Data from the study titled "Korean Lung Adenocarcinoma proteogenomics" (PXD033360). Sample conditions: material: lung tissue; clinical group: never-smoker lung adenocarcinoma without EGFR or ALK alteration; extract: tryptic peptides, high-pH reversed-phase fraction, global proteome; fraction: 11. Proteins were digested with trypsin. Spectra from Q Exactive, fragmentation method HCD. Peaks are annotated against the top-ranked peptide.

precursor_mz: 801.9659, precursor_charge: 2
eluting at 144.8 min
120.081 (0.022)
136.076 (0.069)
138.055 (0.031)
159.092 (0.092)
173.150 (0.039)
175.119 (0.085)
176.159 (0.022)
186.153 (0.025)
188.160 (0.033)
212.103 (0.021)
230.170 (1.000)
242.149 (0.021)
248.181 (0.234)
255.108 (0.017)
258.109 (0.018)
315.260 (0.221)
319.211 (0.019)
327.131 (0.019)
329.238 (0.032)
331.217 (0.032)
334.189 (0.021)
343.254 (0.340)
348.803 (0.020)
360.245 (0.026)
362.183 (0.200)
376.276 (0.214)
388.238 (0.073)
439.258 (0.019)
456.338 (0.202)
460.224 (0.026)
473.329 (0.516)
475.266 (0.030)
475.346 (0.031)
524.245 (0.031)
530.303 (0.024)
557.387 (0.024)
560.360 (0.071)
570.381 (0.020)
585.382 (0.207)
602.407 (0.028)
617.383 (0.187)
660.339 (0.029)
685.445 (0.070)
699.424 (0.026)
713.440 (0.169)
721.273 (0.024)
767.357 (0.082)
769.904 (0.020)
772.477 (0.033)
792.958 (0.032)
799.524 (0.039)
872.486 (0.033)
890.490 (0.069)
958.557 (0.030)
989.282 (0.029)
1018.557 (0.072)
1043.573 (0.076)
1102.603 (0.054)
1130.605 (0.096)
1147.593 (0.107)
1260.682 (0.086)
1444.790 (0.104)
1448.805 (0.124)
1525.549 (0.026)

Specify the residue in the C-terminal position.
Lysine, K.

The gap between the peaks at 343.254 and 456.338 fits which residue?
Difference 113.084, in line with leucine or isoleucine (L/I) (residue mass 113.084).

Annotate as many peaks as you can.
{"376.276": "y1+", "473.329": "y2+", "560.360": "y3+", "617.383": "y4+", "890.490": "y6+", "1018.557": "y7+", "1147.593": "y8+", "1260.682": "y9+", "343.254": "b1+", "456.338": "b2+", "585.382": "b3+", "713.440": "b4+", "1043.573": "b7+", "1130.605": "b8+", "872.486": "y6-H2O+", "315.260": "a1+", "557.387": "a3+", "685.445": "a4+", "1102.603": "a8+", "792.958": "prec-H2O++", "258.109": "EQ internal", "159.092": "immonium W", "230.170": "whole tag"}

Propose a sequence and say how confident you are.
[TMT6plex]-IIEQSWGSPK[TMT6plex] (99%)

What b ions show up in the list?
b1, b2, b3, b4, b7 and b8.

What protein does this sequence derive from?
60 kDa heat shock protein, mitochondrial (HSPD1, P10809), residues 63 to 72.